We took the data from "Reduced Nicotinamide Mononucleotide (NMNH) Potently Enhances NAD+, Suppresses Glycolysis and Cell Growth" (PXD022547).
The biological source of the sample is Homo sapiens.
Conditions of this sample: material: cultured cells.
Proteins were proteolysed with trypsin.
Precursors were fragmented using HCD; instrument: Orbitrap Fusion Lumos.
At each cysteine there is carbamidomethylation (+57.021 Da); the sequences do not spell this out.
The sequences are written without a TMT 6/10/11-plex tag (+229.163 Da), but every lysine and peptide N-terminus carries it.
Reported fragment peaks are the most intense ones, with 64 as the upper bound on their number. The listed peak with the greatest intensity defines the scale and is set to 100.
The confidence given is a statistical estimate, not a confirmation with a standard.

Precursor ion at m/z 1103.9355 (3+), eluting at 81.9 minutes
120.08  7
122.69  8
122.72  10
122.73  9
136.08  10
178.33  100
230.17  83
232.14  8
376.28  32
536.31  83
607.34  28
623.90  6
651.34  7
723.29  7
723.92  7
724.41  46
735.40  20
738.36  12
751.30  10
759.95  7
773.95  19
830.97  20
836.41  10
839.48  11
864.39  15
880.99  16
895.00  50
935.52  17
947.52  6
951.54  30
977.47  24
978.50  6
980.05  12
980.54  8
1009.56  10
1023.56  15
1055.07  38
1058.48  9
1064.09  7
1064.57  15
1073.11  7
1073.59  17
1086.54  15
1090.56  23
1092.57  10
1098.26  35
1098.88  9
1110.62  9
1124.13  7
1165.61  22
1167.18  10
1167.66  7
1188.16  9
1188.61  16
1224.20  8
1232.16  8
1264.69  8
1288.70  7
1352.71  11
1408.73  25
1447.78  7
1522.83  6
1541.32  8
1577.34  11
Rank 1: SCNCLLLKVNQIGSVTESLQACK, 0.99
PTMs: only the fixed ones | Chemical formula: C132[13C]12H248N35[15N]3O43S3 | Monoisotopic mass: 3308.7863 Da | Share of listed intensity explained: 58% | Cleavages seen: 18 of 22 | Source protein: Alpha-enolase (ENO1, P06733) | Taxon: Homo sapiens | Neutral mass: 3308.785 Da | Residues whose order the peaks leave open: S1-C4, S18-L19
Ion assignments: 230.17 cleaved tag | 376.28 y1 | 536.31 y2 | 607.34 y3 | 724.41 b8++ | 735.40 y4 | 751.30 b4 | 773.95 b9++ | 830.97 b10++ | 864.39 b5 | 895.00 b11++ | 935.52 y6 | 951.54 b12++ | 977.47 b6 | 980.05 b13++ | 1023.56 b14++ | 1064.09 b15-H2O++ | 1064.57 y7 | 1073.11 b15++ | 1090.56 b7 | 1098.26 precursor-NH3+++ | 1110.62 y16++ | 1165.61 y8 | 1264.69 y9 | 1408.73 y11